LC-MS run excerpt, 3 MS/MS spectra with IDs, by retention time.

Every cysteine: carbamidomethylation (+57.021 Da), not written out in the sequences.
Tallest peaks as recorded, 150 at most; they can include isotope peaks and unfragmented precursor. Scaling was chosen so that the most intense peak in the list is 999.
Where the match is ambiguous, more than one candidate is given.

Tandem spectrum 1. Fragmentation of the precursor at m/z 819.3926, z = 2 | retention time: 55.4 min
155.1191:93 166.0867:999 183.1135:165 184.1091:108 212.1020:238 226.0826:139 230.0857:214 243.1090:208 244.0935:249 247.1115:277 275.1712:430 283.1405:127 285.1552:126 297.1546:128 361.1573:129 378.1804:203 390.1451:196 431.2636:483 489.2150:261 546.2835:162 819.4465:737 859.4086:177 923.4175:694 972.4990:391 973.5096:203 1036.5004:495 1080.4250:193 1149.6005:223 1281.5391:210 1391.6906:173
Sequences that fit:
1. VM[+15.9949]NQLLTEM[+15.9949]DGVGAK | 98%
Theoretical neutral mass: 1636.7800 Da
Intensity explained: 56%
Assigned peaks:
- 275.1712: y3+ +GAK
- 431.2636: y5+ +GV
- 546.2835: y6+ +D
- 923.4175: y9+ +TEM[+15.9949]
- 1036.5004: y10+ +L
- 1149.6005: y11+ +L
- 1391.6906: y13+ +NQ
- 247.1115: b2+ +VM[+15.9949]
- 361.1573: b3+ +N
- 489.2150: b4+ +Q
- 972.4990: y10-CH4SO+
- 183.1135: b2-CH4SO+
- 297.1546: b3-CH4SO+
- 243.1090: internal-NQ
- 285.1552: internal-GVGA
- 390.1451: internal-M[+15.9949]NQ
- 973.5096: y10-CH4SO+ iso1

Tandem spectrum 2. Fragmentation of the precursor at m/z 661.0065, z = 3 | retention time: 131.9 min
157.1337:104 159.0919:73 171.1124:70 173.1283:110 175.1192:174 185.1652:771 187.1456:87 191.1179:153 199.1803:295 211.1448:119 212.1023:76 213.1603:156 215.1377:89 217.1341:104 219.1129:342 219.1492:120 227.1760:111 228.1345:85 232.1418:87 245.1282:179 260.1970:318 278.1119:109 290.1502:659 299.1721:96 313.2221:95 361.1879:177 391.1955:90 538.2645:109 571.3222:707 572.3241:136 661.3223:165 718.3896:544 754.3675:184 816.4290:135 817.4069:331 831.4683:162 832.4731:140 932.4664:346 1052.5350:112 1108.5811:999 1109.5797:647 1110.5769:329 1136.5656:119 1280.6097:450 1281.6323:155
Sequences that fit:
1. AAFALGGLGSGFADNDKELK | 90%
Theoretical neutral mass: 1979.9953 Da
Intensity explained: 23%
Assigned peaks:
- 260.1970: y2+ +LK
- 932.4664: y8+
- 1136.5656: y10+ +GF
- 1280.6097: y12+ +GS
- 754.3675: y15++ +GGL
- 290.1502: b3+ +AAF
- 361.1879: b4+ +A
- 228.1345: internal-LGG
- 299.1721: internal-ALGG
Likely interfering peptide: LVGGYLFPEIGR, 2+, precursor 660.87. Ions: y1+ 175.1192, b2+ 213.1603, y2+ 232.1418, y5+ 571.3222, y6+ 718.3896, y7+ 831.4683, y10+ 1108.5811

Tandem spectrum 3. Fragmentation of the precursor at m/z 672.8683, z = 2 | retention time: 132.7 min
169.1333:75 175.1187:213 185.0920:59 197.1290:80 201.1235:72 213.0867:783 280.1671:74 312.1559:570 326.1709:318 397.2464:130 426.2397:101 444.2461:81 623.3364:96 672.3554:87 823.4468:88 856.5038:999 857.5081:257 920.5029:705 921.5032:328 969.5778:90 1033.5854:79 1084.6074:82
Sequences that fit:
1. VPDIPFQM[+15.9949]LLR | 95%
Theoretical neutral mass: 1343.7271 Da
Intensity explained: 88%
Assigned peaks:
- 175.1187: y1+ +R
- 823.4468: y6+
- 920.5029: y7+ +P
- 1033.5854: y8+ +I
- 623.3364: y10++ +PD
- 197.1290: b2+ +VP
- 312.1559: b3+ +D
- 856.5038: y7-CH4SO+
- 1084.6074: y9-CH4SO+
- 169.1333: a2+
- 185.0920: internal-PD-CO
- 213.0867: internal-PD
- 326.1709: internal-PDI
- 857.5081: y7-CH4SO+ iso1
- 921.5032: y7+ iso1

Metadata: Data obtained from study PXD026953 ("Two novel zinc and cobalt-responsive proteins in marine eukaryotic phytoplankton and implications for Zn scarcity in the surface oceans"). Recorded for this sample: organism: Thalassiosira pseudonana; strain: CCMP1335; material: whole cells; treatment: cobalt added (no zinc); time: log phase; medium: EDTA-buffered trace metal seawater medium. Digestion of the proteins employed trypsin. The measurements were made on Q Exactive.